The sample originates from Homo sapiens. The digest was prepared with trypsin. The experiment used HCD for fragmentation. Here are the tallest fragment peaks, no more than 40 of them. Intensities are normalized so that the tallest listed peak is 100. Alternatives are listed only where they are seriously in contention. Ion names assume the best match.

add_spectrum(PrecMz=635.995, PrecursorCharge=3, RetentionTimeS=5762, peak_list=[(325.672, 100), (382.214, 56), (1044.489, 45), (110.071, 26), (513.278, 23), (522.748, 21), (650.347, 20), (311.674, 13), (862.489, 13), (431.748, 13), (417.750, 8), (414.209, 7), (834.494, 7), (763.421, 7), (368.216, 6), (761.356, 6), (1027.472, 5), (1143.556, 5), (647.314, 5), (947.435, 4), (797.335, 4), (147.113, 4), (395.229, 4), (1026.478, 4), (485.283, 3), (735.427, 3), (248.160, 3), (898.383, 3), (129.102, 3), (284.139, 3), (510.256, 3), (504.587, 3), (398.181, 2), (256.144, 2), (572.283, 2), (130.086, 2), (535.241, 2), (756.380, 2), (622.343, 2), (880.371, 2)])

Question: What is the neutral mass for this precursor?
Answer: With 1.00728 as the proton mass, (m/z − 1.00728) × 3 = 1904.963 Da.

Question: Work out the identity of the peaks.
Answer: 147.113 is y_1, 248.160 is y_2, 395.229 is y_3, 510.256 is y_4, 647.314 is y_5, 761.356 is y_6, 947.435 is y_7, 1044.489 is y_8, 522.748 is y_8²⁺, 1143.556 is y_9, 572.283 is y_9²⁺, 414.209 is b_4, 513.278 is b_5, 325.672 is b_6²⁺, 763.421 is b_7, 382.214 is b_7²⁺, 862.489 is b_8, 431.748 is b_8²⁺, 756.380 is b_13²⁺, 129.102 is y_1-H2O, 130.086 is y_1-NH3, 1026.478 is y_8-H2O, 1027.472 is y_8-NH3, 485.283 is a_5, 735.427 is a_7, 834.494 is a_8, 256.144 is internal PW-CO, 284.139 is internal PW, 398.181 is internal PWN, 535.241 is internal PWNH, 797.335 is internal PWNHDF, 110.071 is immonium H

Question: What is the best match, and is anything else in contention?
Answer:
#1 RGAEVHLVPWNHDFTK - 99%

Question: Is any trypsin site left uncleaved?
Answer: Missed sites: 1, after R1.

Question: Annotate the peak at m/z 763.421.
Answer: The annotation at m/z 763.421 is b_7, which stands for the first 7 residues (RGAEVHL), charge 1+.